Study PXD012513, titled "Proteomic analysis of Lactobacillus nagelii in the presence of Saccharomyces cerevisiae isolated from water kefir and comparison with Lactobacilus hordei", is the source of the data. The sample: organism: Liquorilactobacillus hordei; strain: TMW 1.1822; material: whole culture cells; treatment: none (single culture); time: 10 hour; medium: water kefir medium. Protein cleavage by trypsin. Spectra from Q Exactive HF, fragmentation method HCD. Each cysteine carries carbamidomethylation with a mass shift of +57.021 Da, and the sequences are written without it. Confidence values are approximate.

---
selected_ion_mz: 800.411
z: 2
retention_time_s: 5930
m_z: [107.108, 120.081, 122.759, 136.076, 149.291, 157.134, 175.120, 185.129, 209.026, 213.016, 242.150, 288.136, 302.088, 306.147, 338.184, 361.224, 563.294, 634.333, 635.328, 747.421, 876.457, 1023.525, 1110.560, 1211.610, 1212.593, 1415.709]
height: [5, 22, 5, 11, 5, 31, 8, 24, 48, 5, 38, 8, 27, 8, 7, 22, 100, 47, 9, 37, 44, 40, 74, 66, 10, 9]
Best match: ALGFTSFELAPQYR
ID confidence: 0.99
Other possibilities: none in contention
Mods: none | Backbone bonds with an ion: 11 of 13 | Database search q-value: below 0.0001 | Protein match: dextransucrase (BSQ49_11535, A0A3S6QRM1) | Protein positions: 852-865 | Observed mass: 1598.807 Da
Fragment ions: y1 at 175.12; y2 at 338.18; y4 at 563.29; y5 at 634.33; y6 at 747.42; y7 at 876.46; y8 at 1023.53; y9 at 1110.56; y10 at 1211.61; y12 at 1415.71; b2 at 185.13; b3 at 242.15; a2 at 157.13; int(GFT-H2O) at 288.14; int(GFT) at 306.15; immonium F at 120.08; immonium Y at 136.08